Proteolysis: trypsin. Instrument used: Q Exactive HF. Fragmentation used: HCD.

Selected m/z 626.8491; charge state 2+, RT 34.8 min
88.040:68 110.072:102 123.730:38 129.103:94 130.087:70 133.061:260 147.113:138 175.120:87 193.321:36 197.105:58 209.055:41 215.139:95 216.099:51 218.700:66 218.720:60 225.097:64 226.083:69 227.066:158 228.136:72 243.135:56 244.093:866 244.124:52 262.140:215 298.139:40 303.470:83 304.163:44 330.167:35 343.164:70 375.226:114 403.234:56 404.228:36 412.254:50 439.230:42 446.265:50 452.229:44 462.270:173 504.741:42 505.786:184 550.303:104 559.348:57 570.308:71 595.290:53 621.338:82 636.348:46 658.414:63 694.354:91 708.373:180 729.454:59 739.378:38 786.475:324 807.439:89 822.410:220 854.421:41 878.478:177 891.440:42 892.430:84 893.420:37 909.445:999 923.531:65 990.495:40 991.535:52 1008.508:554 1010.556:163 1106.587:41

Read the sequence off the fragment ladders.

The precursor at m/z 626.8491 with charge 2+ has a neutral mass of 1251.684 Da.

Series: y; read from: C-terminus; start: water plus a proton (19.018):
y1 147.113: +128.095 = K
y2 262.140: +115.027 = D
y3 375.226: +113.086 = L/I
y4 446.265: +71.039 = A
y5 559.348: +113.083 = L/I
y6 658.414: +99.066 = V
y7 729.454: +71.040 = A
y8 786.475: +57.021 = G
y9 923.531: +137.056 = H
y10 1010.556: +87.025 = S
Remainder from the last y ion to MH+: 242.13 = tentatively E + L/I, or K + N, order unknown

The b series goes from the N-terminus, and its starting value is a proton (1.007):
b2 243.135: +242.128 = tentatively E + L/I, or K + N, order unknown
b3 330.167: +87.032 = S
b? 595.290: +265.123 = tentatively H + Q, order unknown
b? 694.354: +99.064 = V
b? 807.439: +113.085 = L/I
b? 878.478: +71.039 = A
b? 1106.587: +228.109 = tentatively D + L/I, or E + V, or M + P, order unknown
Subtract the last b ion from the whole peptide (MH+, less water): 128.09 = K

These singly charged ions give only part of the sequence: [242.128]SHGAVLALDK. L is written for L/I.

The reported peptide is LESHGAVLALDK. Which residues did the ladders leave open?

LE accounts for the 242.128 gap (calc. 242.127).
The whole peptide comes to 1251.682 Da, against 1251.684 measured.

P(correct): 99%
Annotation:
ion	m/z
immonium D	88.04
immonium H	110.07
y1-H2O	129.10
y1-NH3	130.09
y1	147.11
a2	215.14
GAV internal	228.14
b2	243.14
y2	262.14
b3	330.17
y3	375.23
b8²⁺	404.23
y4	446.27
y9²⁺	462.27
y10²⁺	505.79
y5	559.35
y11²⁺	570.31
b6	595.29
y6	658.41
b7	694.35
y7	729.45
y8	786.48
b8	807.44
b9	878.48
y9	923.53
y10	1010.56
b11	1106.59